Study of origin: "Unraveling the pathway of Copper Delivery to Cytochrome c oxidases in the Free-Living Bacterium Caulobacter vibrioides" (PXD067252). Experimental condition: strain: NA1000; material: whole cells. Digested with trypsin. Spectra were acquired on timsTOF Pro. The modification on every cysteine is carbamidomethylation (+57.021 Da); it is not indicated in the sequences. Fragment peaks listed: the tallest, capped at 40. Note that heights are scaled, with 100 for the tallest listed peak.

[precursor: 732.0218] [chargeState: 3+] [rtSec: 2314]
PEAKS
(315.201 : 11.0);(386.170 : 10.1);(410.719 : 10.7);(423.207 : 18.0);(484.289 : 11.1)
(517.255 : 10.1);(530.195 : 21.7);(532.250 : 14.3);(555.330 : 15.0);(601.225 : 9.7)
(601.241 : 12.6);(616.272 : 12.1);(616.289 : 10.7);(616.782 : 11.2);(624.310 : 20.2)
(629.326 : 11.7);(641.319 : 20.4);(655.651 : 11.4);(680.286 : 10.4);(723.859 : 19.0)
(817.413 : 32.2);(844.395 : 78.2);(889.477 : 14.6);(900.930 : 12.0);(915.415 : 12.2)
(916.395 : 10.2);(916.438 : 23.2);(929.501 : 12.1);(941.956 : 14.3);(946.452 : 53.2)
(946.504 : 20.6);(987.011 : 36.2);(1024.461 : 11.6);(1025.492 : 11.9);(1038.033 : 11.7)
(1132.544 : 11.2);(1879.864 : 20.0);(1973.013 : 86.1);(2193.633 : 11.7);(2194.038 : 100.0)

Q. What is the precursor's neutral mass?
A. The value is 2193.044 Da, the product of (m/z − 1.00728) and 3.

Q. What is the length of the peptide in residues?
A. It has 19 residues.

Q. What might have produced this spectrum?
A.
1. RVVEAFDEWFAGYHGDPAK, probability 99%

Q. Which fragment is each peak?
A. y(3) (315.201); y(6) (624.310); y(8) (844.395); y(9) (915.415); b(4) (484.289); b(5) (555.330); b(7) (817.413); b(8) (946.452); b(9) (1132.544); b(16) (1879.864); b(18)^2+ (1024.461); y(11)-NH3^2+ (616.272); precursor (2194.038)

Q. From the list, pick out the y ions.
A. y3, y6, y8 and y9.

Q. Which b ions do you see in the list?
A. b4, b5, b7, b8, b9, b16 and b18.

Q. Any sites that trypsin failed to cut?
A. 1 missed: after R1.